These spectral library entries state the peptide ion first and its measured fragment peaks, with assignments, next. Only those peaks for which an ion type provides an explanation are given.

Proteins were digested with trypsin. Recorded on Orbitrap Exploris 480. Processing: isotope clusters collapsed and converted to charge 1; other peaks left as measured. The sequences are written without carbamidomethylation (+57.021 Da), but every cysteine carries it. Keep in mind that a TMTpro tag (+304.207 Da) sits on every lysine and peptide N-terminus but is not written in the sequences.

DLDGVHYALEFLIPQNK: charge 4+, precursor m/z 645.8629
110.071 / 0.55 imm H
120.080 / 0.07 imm F
226.118 / 0.15 int. PQ
294.155 / 0.19 int. GVH
305.214 / 0.07 tag ion
451.319 / 0.16 y1
548.334 / 0.07 y2-NH3
565.361 / 0.23 y2
648.351 / 0.04 b3
676.394 / 0.06 y3-NH3
693.419 / 0.08 y3
705.371 / 0.08 b4
776.445 / 0.08 a5
790.472 / 0.21 y4
804.439 / 0.51 b5
941.500 / 0.99 b6
1104.561 / 0.56 b7
1175.595 / 1.00 b8
1417.724 / 0.40 b10
Estimated probability: 99%

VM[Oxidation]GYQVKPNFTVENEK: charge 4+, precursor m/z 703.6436
120.080 / 0.08 imm F
136.075 / 0.30 imm Y
184.108 / 0.03 int. PN-CO
212.103 / 0.17 int. PN
305.214 / 0.20 tag ion
359.171 / 0.05 int. PNF
376.287 / 0.06 a1
404.282 / 0.19 b1
451.319 / 0.28 y1
460.219 / 0.04 int. PNFT
487.318 / 0.04 b2-CH4SO
532.380 / 0.03 int. VK
544.339 / 0.02 b3-CH4SO
551.316 / 0.06 b2
562.352 / 0.05 y2-H2O
580.361 / 0.14 y2
608.339 / 0.25 b3
694.404 / 0.18 y3
707.401 / 0.06 b7-NH3²⁺
743.409 / 0.04 a4
771.400 / 0.14 b4
805.439 / 0.04 y4-H2O
806.422 / 0.06 y4-NH3
823.449 / 0.10 y4
899.460 / 0.12 b5
922.515 / 0.04 y5
937.017 / 0.03 b11-NH3²⁺
998.524 / 0.04 b6
1366.829 / 0.36 b7-CH4SO
1430.828 / 1.00 b7
1641.922 / 0.06 b9
Estimated probability: 99%

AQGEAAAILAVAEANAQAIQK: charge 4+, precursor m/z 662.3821
157.133 / 0.03 int. AI-CO
171.113 / 0.05 int. AV
185.128 / 0.03 int. AI
186.087 / 0.03 int. QG
187.071 / 0.02 int. GE
200.102 / 0.04 int. AQ
201.087 / 0.04 int. EA
227.175 / 0.02 int. IL
242.149 / 0.02 int. IQ
257.124 / 0.02 int. ANA
271.140 / 0.02 int. AQA
272.124 / 0.03 int. EAA
281.678 / 0.02 y2-NH3²⁺
298.212 / 0.02 int. AIL
300.154 / 0.02 int. VAE
305.214 / 0.04 tag ion
314.145 / 0.02 int. NAQ
371.193 / 0.03 int. AVAE
376.251 / 0.02 b1
385.182 / 0.03 int. ANAQ
386.165 / 0.03 int. QGEA
451.319 / 0.35 y1
504.309 / 0.07 b2
561.331 / 0.03 b3
561.366 / 0.03 y2-H2O
562.350 / 0.11 y2-NH3
579.377 / 0.41 y2
690.372 / 0.33 b4
692.461 / 0.18 y3
761.409 / 0.78 b5
763.498 / 0.20 y4
832.447 / 0.70 b6
891.555 / 0.07 y5
903.483 / 1.00 b7
962.595 / 0.05 y6
1016.567 / 0.29 b8
1129.651 / 0.14 b9
1147.671 / 0.02 y8
1200.687 / 0.08 b10
Estimated probability: 99%

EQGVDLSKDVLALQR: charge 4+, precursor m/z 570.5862
157.097 / 0.04 int. GV
158.092 / 0.03 y1-NH3
175.119 / 0.13 y1
187.107 / 0.05 int. VD-CO
201.123 / 0.17 int. LS
215.102 / 0.05 int. VD
229.119 / 0.04 int. DL
272.123 / 0.07 int. GVD
286.150 / 0.02 y2-NH3
305.214 / 0.21 tag ion
406.261 / 0.02 a1
416.260 / 0.07 y3
434.256 / 0.35 b1
487.297 / 0.28 y4
534.318 / 0.02 a2
548.333 / 0.04 int. KD
562.314 / 0.34 b2
600.380 / 0.54 y5
602.305 / 0.05 b3-NH3
619.335 / 1.00 b3
635.365 / 0.19 int. SKD
690.408 / 0.06 a4
699.448 / 0.25 y6
718.402 / 0.10 b4
748.450 / 0.06 int. DLSK
772.457 / 0.03 y11-H2O²⁺
814.475 / 0.26 y7
833.430 / 0.58 b5
1246.778 / 0.20 y8
1333.808 / 0.41 y9
1446.894 / 0.21 y10
1580.873 / 0.11 b9
Estimated probability: 99%